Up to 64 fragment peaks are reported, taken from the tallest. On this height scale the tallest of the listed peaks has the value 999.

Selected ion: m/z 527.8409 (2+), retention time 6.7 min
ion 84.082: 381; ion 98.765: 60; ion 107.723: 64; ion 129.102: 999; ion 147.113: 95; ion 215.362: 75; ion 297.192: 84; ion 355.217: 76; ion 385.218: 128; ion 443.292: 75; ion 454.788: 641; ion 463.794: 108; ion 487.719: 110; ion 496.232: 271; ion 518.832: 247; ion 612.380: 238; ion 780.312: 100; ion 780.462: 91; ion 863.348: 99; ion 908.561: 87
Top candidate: RIDVKPAKK (prob. 98%)
Formula: C47H87N15O12
Monoisotopic mass: 1053.6659 Da
Mass error: +1.3 ppm
Matched intensity: 78%
Bond coverage: 5 of 8
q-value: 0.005
Precursor neutral mass: 1053.667 Da
Order taken from the database: R1-D3, V4-K5
Explained peaks:
ion 84.082: 381 = immonium K-NH3; ion 98.765: 60 = none; ion 107.723: 64 = none; ion 129.102: 999 = y1-H2O; ion 147.113: 95 = y1; ion 215.362: 75 = none; ion 297.192: 84 = internal KPA; ion 355.217: 76 = b6^2; ion 385.218: 128 = b3; ion 443.292: 75 = y4; ion 454.788: 641 = b8^2; ion 463.794: 108 = none; ion 487.719: 110 = none; ion 496.232: 271 = none; ion 518.832: 247 = prec-H2O^2; ion 612.380: 238 = b5; ion 780.312: 100 = none; ion 780.462: 91 = b7; ion 863.348: 99 = none; ion 908.561: 87 = b8

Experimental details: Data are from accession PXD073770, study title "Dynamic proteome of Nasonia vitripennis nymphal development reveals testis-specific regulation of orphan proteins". The sample was taken from Nasonia vitripennis. Protein cleavage by trypsin. Mass spectrometer: Q Exactive HF.